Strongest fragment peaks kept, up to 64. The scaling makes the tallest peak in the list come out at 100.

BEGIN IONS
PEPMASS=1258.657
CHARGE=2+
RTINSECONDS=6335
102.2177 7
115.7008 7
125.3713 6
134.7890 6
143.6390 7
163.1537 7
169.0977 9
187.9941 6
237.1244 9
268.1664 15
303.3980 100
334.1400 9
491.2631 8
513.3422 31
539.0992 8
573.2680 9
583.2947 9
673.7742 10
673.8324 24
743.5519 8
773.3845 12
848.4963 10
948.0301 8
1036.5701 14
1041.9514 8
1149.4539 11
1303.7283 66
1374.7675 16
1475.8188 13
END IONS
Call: TYSAPAVSTYTAPAVSTYTAPVVAK (confidence 90%)
Elemental formula: C115H178N26O37 | Calculated monoisotopic mass: 2515.2846 Da | Explained intensity: 42% | Bonds covered: 6 of 24 | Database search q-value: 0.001 | Protein: RE22786p (Dmel\CG32603, Q8IR57) | Taxon: Drosophila melanogaster | Precursor neutral mass: 2515.299 Da
Fragment matches:
  237.1244 a2
  268.1664 internal PAV
  334.1400 b3-H2O
  513.3422 y5
  573.2680 b6-H2O
  848.4963 y8
  1036.5701 y10
  1303.7283 y13
  1374.7675 y14
  1475.8188 y15

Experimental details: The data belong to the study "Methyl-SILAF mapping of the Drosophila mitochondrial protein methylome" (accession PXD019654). Taxonomy: Drosophila melanogaster. The protease used was trypsin. The experiment used HCD for fragmentation.